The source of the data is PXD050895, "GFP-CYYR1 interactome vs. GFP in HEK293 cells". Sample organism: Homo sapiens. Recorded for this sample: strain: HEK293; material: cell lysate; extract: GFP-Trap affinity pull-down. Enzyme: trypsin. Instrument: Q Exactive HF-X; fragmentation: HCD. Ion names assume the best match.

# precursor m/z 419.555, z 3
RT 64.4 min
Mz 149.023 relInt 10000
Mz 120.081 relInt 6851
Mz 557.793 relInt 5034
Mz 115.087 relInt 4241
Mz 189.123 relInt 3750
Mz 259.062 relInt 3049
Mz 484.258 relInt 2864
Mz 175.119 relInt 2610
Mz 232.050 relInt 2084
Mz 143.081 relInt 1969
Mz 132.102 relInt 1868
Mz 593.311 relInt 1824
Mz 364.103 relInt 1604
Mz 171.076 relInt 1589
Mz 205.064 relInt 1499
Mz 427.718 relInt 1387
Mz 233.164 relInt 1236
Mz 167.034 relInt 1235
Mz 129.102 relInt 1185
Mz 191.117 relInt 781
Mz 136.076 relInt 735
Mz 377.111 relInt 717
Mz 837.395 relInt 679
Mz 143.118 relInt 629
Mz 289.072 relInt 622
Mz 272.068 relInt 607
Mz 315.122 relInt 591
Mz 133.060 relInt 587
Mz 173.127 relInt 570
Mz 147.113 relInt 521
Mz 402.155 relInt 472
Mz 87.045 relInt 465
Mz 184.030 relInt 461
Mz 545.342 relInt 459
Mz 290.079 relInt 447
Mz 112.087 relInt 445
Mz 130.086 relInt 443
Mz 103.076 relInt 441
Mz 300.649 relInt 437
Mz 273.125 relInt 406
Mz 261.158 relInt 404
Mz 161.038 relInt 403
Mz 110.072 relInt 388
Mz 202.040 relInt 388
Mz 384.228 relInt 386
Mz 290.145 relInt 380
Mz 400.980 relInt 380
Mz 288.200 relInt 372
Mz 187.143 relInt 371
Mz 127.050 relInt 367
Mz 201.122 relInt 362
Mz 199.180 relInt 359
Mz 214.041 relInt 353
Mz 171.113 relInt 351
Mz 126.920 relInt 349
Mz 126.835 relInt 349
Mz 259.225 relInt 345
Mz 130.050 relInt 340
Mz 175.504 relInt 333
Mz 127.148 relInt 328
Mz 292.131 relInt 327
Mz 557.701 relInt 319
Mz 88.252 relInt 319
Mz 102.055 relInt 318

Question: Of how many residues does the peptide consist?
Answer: Peptide length = 10 residues.

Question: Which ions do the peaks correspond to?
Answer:
mz,ion
112.09,imm. R-NH3
115.09,a2
120.08,imm. F
143.08,b2
175.12,y1
290.15,b3
427.72,y6^2
484.26,b8^2
557.79,y8^2
593.31,y4
837.40,y6-NH3

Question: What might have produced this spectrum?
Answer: AAFLNFFRDR
Probability correct: 99%

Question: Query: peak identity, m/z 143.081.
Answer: What appears at m/z 143.081 is b2, namely the first 2 residues (AA), charge 1+.

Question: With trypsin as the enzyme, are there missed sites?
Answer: missed=1; after R8.

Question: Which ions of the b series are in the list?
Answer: b2, b3 and b8.

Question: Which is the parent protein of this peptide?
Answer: Alanine--tRNA ligase, mitochondrial (AARS2, Q5JTZ9), residues 44 to 53.